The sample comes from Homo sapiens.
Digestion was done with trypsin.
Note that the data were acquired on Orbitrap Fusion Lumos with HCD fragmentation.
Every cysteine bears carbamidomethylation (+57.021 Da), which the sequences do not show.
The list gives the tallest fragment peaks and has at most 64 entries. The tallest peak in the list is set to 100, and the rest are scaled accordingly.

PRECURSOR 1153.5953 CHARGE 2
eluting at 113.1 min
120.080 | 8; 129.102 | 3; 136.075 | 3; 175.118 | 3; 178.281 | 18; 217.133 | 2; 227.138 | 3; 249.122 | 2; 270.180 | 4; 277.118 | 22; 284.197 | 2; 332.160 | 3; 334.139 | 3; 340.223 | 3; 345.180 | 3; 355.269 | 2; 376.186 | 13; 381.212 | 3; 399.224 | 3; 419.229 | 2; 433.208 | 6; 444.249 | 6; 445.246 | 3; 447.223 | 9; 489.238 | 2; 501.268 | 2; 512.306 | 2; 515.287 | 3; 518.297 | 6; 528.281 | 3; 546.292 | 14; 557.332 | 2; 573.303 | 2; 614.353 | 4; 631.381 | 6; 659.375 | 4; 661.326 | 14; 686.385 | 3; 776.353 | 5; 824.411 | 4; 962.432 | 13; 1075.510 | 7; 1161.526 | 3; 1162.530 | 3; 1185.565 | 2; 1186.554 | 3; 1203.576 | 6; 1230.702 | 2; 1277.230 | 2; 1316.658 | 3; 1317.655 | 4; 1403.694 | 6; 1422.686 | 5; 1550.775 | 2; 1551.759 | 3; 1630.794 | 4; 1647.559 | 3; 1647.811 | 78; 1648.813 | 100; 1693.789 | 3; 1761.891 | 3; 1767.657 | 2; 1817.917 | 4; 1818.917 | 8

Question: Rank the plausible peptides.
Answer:
#1 FEVLGIPFSLQLWDTAGQER 99%

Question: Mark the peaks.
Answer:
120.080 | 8 [Imm-F]; 129.102 | 3 [unknown]; 136.075 | 3 [unknown]; 175.118 | 3 [y1]; 178.281 | 18 [unknown]; 217.133 | 2 [unknown]; 227.138 | 3 [unknown]; 249.122 | 2 [a2]; 270.180 | 4 [internal-VLG]; 277.118 | 22 [b2]; 284.197 | 2 [internal-LGI]; 332.160 | 3 [internal-PFS]; 334.139 | 3 [unknown]; 340.223 | 3 [unknown]; 345.180 | 3 [unknown]; 355.269 | 2 [unknown]; 376.186 | 13 [b3]; 381.212 | 3 [unknown]; 399.224 | 3 [internal-EVLG]; 419.229 | 2 [unknown]; 433.208 | 6 [unknown]; 444.249 | 6 [unknown]; 445.246 | 3 [internal-IPFS]; 447.223 | 9 [unknown]; 489.238 | 2 [y4]; 501.268 | 2 [unknown]; 512.306 | 2 [unknown]; 515.287 | 3 [unknown]; 518.297 | 6 [a5]; 528.281 | 3 [b5-18]; 546.292 | 14 [b5]; 557.332 | 2 [unknown]; 573.303 | 2 [internal-PFSLQ]; 614.353 | 4 [unknown]; 631.381 | 6 [a6]; 659.375 | 4 [b6]; 661.326 | 14 [y6]; 686.385 | 3 [internal-PFSLQL]; 776.353 | 5 [y7]; 824.411 | 4 [y14^2+]; 962.432 | 13 [y8]; 1075.510 | 7 [y9]; 1161.526 | 3 [unknown]; 1162.530 | 3 [unknown]; 1185.565 | 2 [y10-18]; 1186.554 | 3 [y10-17]; 1203.576 | 6 [y10]; 1230.702 | 2 [unknown]; 1277.230 | 2 [unknown]; 1316.658 | 3 [y11]; 1317.655 | 4 [y11 isotope]; 1403.694 | 6 [y12]; 1422.686 | 5 [unknown]; 1550.775 | 2 [unknown]; 1551.759 | 3 [unknown]; 1630.794 | 4 [y14-17]; 1647.559 | 3 [unknown]; 1647.811 | 78 [y14]; 1648.813 | 100 [y14 isotope]; 1693.789 | 3 [unknown]; 1761.891 | 3 [unknown]; 1767.657 | 2 [unknown]; 1817.917 | 4 [unknown]; 1818.917 | 8 [unknown]

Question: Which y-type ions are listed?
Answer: y1, y4, y6, y7, y8, y9, y10, y11, y12 and y14.

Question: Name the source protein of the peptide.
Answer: Ras-related protein Rab-34 (RAB34, Q9BZG1), residues 94 to 113.

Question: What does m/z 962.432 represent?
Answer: m/z 962.432 is due to y8, that is, the last 8 residues (WDTAGQER), charge 1+.